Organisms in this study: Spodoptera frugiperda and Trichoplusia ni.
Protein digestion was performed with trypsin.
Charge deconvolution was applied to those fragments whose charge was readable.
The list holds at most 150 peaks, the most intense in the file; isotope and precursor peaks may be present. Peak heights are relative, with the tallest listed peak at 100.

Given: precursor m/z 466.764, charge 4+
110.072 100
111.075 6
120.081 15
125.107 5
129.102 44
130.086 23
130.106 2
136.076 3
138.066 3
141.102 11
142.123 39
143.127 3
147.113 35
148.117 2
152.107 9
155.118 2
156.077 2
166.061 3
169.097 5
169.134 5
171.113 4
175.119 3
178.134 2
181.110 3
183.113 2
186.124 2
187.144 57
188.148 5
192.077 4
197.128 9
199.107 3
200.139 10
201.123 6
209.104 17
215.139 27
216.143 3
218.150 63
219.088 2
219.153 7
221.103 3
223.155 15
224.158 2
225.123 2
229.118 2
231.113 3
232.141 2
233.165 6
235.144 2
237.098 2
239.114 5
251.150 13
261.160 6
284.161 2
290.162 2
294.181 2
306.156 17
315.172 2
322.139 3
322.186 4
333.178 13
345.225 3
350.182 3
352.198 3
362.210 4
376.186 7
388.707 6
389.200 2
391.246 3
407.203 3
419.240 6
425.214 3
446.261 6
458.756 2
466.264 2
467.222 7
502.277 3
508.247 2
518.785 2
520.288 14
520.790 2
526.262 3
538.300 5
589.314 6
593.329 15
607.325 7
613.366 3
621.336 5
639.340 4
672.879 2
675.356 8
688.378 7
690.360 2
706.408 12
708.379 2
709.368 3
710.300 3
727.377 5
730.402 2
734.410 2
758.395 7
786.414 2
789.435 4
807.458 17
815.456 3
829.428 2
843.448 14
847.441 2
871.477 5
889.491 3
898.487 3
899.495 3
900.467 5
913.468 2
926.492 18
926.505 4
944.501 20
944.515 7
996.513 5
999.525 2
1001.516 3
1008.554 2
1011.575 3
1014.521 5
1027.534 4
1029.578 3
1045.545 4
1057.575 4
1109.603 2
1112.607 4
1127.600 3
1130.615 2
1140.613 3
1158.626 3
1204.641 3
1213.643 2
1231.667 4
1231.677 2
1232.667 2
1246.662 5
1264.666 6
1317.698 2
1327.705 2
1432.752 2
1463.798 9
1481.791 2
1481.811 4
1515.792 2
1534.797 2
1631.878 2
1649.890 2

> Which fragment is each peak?
147.113 [y1] | 218.150 [y2] | 333.178 [y3] | 446.261 [y4] | 593.329 [y5] | 706.408 [y6] | 807.458 [y7] | 944.515 [y8] | 1130.615 [y10] | 1231.667 [y11] | 672.879 [y12^2+] | 1481.811 [y13] | 1649.890 [y15] | 215.139 [b2] | 520.288 [b5] | 1057.575 [b10] | 1158.626 [b11] | 129.102 [y1-H2O] | 130.086 [y1-NH3] | 200.139 [y2-H2O] | 201.123 [y2-NH3] | 926.505 [y8-H2O] | 1112.607 [y10-H2O] | 1463.798 [y13-H2O] | 1631.878 [y15-H2O] | 197.128 [b2-H2O] | 294.181 [b3-H2O] | 502.277 [b5-H2O] | 1140.613 [b11-H2O] | 187.144 [a2] | 1029.578 [a10] | 141.102 [internal-PA-CO] | 169.097 [internal-PA] | 171.113 [internal-TP-CO] | 181.110 [internal-AH-CO] | 199.107 [internal-TP] | 209.104 [internal-AH] | 221.103 [internal-HT-H2O] | 223.155 [internal-HI-CO] | 229.118 [internal-LD] | 233.165 [internal-LF-CO] | 239.114 [internal-HT] | 251.150 [internal-HI] | 261.160 [internal-LF] | 306.156 [internal-PAH] | 322.186 [internal-AHI] | 352.198 [internal-HIT] | 362.210 [internal-TLF] | 376.186 [internal-FLD] | 407.203 [internal-TPAH] | 419.240 [internal-PAHI] | 425.214 [internal-TSVH] | 110.072 [imm. H] | 120.081 [imm. F] | 111.075 [imm. H iso1] | 130.106 [y1-H2O iso1] | 148.117 [y1 iso1] | 188.148 [a2 iso1] | 216.143 [b2 iso1] | 219.153 [y2 iso1] | 224.158 [internal-HI-CO iso1] | 1232.667 [y11 iso1]

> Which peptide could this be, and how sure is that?
ITPAHITSVHTLFLDAK
Probability correct: 0.99